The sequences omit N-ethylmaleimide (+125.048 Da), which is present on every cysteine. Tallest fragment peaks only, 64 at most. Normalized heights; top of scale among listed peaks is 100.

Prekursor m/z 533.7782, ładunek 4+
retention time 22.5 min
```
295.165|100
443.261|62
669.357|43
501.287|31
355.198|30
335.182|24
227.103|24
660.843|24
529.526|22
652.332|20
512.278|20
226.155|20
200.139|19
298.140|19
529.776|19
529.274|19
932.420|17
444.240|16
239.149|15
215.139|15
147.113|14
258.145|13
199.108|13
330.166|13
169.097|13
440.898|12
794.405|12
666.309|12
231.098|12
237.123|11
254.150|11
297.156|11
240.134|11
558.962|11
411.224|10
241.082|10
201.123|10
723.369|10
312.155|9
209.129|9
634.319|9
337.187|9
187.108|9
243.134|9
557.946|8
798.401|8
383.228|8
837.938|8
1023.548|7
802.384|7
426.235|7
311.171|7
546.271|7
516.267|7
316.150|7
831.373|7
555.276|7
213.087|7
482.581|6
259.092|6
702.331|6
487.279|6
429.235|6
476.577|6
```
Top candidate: EEAKPEKPAEPKEPEPAQK (99%)
PTMs: none
Elemental formula: C93H150N24O33
Theoretical neutral mass: 2131.0797 Da
Cleavages seen: 9 of 18
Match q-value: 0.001
Protein match: Pyr_redox_2 domain-containing protein (wah-1, Q9U229)
Protein's organism: Caenorhabditis elegans
Labelled peaks: y4 = 443.261, y6 = 669.357, int(KPE) = 355.198, y6^2 = 335.182, int(PE) = 227.103, y12^2 = 660.843, prec-NH3^4 = 529.526, y6-NH3 = 652.332, y9^2 = 512.278, int(KP) = 226.155, int(AK) = 200.139, int(PAE) = 298.140, prec-NH3^4 isotope = 529.776, prec-H2O^4 = 529.274, y1 = 147.113, y2-NH3 = 258.145, int(PE-CO) = 199.108, int(PA) = 169.097, y12^3 = 440.898, b7-H2O = 794.405, b6-H2O = 666.309, a2 = 231.098, int(PAQ) = 297.156, y15^3 = 558.962, b2-H2O = 241.082, b13-H2O^2 = 723.369, int(KPE-H2O) = 337.187, y7 = 798.401, y15^2 = 837.938, y9 = 1023.548, y4-NH3 = 426.235, b10-H2O^2 = 546.271, b5 = 555.276, b2 = 259.092

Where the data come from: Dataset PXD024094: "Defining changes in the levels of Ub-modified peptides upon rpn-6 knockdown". The biological source of the sample is Caenorhabditis elegans. Recorded for this sample: material: whole worms; genotype: wild type; time: day 5 of adulthood; extract: diGly (K-ε-GG) peptide enrichment; treatment: vector RNAi (control). The enzyme used for digestion was trypsin. Mass spectrometer Q Exactive HF, fragmentation HCD.